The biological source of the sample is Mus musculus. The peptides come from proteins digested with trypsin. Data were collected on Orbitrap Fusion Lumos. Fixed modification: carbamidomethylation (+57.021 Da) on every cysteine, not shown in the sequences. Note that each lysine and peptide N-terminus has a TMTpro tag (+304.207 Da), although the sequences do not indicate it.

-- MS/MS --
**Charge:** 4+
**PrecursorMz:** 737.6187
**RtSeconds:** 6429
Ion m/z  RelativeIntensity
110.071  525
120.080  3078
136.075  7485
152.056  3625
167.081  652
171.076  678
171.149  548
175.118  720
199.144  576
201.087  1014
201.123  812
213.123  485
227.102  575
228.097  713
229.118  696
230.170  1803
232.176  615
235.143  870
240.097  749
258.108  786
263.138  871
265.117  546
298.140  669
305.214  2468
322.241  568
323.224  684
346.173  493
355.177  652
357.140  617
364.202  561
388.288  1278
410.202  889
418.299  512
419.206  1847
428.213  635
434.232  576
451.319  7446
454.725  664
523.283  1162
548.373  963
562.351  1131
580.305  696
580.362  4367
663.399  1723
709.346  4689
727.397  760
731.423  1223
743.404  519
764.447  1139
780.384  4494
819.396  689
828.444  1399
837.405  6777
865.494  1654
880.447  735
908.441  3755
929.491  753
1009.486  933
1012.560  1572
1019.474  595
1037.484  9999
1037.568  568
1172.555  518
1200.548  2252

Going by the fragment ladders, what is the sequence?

The precursor sits at m/z 737.6187 with charge 4+, so the neutral mass is 2946.446 Da.

In the y series, reading runs from the C-terminus and begins at water plus a proton (19.018):
y1 451.319: +432.301 = K(+304.21)
y2 580.362: +129.043 = E
y3 727.397: +147.035 = M(+15.99)
y4 828.444: +101.047 = T
y5 929.491: +101.047 = T
Going from the last y ion to the whole peptide (MH+): 2017.96 = an open gap

b ladder, starting at 1.007 for a proton, read from the N-terminus:
b 523.283: +522.276 = a gap that could be A + M(+15.99), or M + S, after taking off the terminal +304.21
b 580.305: +57.022 = G
b 709.346: +129.041 = E
b 780.384: +71.038 = A
b 837.405: +57.021 = G
b 908.441: +71.036 = A
b 1037.484: +129.043 = E
b 1200.548: +163.064 = Y

b 1200.548 plus y 929.491 differs from the neutral mass plus two protons by 818.42 = an open gap

Partial sequence: [522.276]GEAGAEY[818.42]TTM[+15.9949]EK.

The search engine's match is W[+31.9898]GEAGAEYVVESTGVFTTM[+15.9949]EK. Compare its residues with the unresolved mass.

522.276: [+304.2071]-W[+31.9898], 522.276 by calculation
818.42: VVESTGVF, 818.417 by calculation
Its calculated mass is 2946.445 Da, and the precursor gives 2946.446.

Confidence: 0.90
Peak identities: {"imm F": 120.08, "imm Y": 136.08, "VV-CO internal": 171.15, "VV internal": 199.14, "EA internal": 201.09, "VE-CO internal": 201.12, "VE internal": 229.12, "YV-CO internal": 235.14, "GEA-H2O internal": 240.10, "GEA internal": 258.11, "YV internal": 263.14, "cleaved tag": 305.21, "y3++": 364.20, "y1": 451.32, "b1": 523.28, "y2-H2O": 562.35, "b2": 580.31, "y2": 580.36, "y3-CH4SO": 663.40, "b3": 709.35, "y3": 727.40, "y4-CH4SO": 764.45, "b4": 780.38, "b5-H2O": 819.40, "y4": 828.44, "b5": 837.41, "y5-CH4SO": 865.49, "a6": 880.45, "b6": 908.44, "y5": 929.49, "a7": 1009.49, "y6-CH4SO": 1012.56, "b7-H2O": 1019.47, "b7": 1037.48, "a8": 1172.56, "b8": 1200.55}